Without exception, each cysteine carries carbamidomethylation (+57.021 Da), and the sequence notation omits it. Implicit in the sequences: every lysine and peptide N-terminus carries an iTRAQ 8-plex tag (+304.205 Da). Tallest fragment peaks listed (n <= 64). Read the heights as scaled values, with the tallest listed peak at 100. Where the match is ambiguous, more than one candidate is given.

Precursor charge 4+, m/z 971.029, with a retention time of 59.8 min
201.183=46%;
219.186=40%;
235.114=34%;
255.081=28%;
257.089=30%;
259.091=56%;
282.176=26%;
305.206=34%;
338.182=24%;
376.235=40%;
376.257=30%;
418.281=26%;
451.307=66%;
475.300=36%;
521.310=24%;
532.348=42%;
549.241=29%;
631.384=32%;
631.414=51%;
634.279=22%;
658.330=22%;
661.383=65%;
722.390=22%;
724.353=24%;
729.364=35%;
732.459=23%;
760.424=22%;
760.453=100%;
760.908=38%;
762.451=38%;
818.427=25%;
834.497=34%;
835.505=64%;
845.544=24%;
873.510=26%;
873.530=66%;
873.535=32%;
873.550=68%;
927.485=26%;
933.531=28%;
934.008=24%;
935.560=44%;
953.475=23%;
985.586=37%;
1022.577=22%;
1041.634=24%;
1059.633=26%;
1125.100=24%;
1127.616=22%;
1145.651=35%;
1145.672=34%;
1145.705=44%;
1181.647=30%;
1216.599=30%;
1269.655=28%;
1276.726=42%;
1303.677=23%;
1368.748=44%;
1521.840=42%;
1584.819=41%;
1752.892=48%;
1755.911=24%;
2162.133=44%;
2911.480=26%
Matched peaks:
834.497 → y5
935.560 → y6
1145.672 → y8
1276.726 → y9
376.257 → b1
532.348 → b3
631.414 → b4
760.453 → b5
873.535 → b6
1059.633 → b8
1041.634 → b8-H2O
732.459 → a5
845.544 → a6
338.182 → internal SLH
ID: AVGVELVSFDQAISTADFISLHMPLTPATNK
ID confidence: 90%
Molecular formula: C161[13C]14H282N42[15N]2O52S; Monoisotopic mass: 3880.0906 Da; Bonds covered: 10 of 30; Protein match: D-3-phosphoglycerate dehydrogenase (Ahy_B04g068939, A0A444ZB77); Protein's organism: Arachis hypogaea

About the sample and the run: Material from Arachis hypogaea was analysed. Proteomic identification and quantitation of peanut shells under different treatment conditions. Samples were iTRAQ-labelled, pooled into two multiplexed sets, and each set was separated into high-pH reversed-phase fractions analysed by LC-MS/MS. Conditions of this sample: run type: fraction series; material: shell; extract: high-pH reversed-phase peptide fraction; itraq channels: mixed treatment conditions. enzyme=trypsin. Mass spectrometer: TripleTOF 5600.